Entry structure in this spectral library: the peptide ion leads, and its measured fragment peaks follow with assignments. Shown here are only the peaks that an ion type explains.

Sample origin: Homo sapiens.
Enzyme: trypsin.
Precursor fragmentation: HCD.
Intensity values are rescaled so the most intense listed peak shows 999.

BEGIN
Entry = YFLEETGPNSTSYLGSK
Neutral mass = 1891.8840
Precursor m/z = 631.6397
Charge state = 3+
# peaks
102.056 : 65 [immonium E]
120.081 : 758 [immonium F]
127.087 : 64 [internal GP-CO]
129.103 : 135 [y1-H2O+]
130.087 : 80 [y1-NH3+]
136.076 : 999 [immonium Y]
143.118 : 50 [internal LG-CO]
147.113 : 153 [y1+]
155.082 : 57 [internal GP]
171.114 : 50 [internal LG]
212.104 : 183 [internal PN]
215.140 : 170 [internal LE-CO]
233.165 : 93 [internal FL-CO]
234.146 : 92 [y2+]
243.135 : 229 [internal LE]
251.103 : 75 [internal SY]
259.093 : 61 [internal EE]
261.160 : 65 [internal FL]
269.126 : 59 [internal GPN]
283.145 : 806 [a2+]
291.168 : 334 [y3+]
311.140 : 413 [b2+]
372.180 : 75 [internal LEE]
404.252 : 187 [y4+]
424.227 : 67 [b3+]
518.260 : 53 [y10-H2O++]
518.755 : 114 [y10-NH3++]
527.267 : 129 [y10++]
547.269 : 75 [y11-NH3++]
567.317 : 140 [y5+]
654.348 : 341 [y6+]
755.397 : 186 [y7+]
842.428 : 199 [y8+]
939.451 : 60 [y9-NH3+]
956.472 : 108 [y9+]
1053.527 : 44 [y10+]
END
Conf.: 0.99